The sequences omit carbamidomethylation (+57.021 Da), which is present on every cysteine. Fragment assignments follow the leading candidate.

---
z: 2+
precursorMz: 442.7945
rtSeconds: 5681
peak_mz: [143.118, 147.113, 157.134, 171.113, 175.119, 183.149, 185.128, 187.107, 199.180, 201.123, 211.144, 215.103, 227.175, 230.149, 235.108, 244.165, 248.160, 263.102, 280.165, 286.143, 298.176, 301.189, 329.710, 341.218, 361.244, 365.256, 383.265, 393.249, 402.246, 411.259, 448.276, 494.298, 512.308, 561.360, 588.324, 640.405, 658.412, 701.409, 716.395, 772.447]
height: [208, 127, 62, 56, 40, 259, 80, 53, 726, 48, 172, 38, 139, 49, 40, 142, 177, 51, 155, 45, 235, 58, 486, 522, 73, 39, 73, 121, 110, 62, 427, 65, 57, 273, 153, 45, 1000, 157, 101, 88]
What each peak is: 147.113: y1 +K, 248.160: y2 +T, 361.244: y3 +I, 448.276: y4 +S, 561.360: y5 +L, 658.412: y6 +P, 329.710: y6^2+, 227.175: b2 +LL, 230.149: y2-18, 640.405: y6-18, 199.180: a2, 183.149: LP-28 internal, 201.123: LS internal, 211.144: LP internal, 280.165: PLS-18 internal, 298.176: PLS internal, 411.259: LPLS internal, 512.308: PLSIT internal
Peptide: LLPLSITK
Match confidence: very high
PTMs: none | Molecular formula: C42H77N9O11 | Calculated mass: 883.5743 Da | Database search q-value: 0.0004 | Source protein: Diaminopimelate epimerase (dapF, Q6MRN0) | Position in protein: 4-11 | Measured neutral mass: 883.574 Da | Order not shown by the fragments: none

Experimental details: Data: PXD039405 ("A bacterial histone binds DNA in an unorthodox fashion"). Digestion was done with trypsin. The fragmentation method was HCD.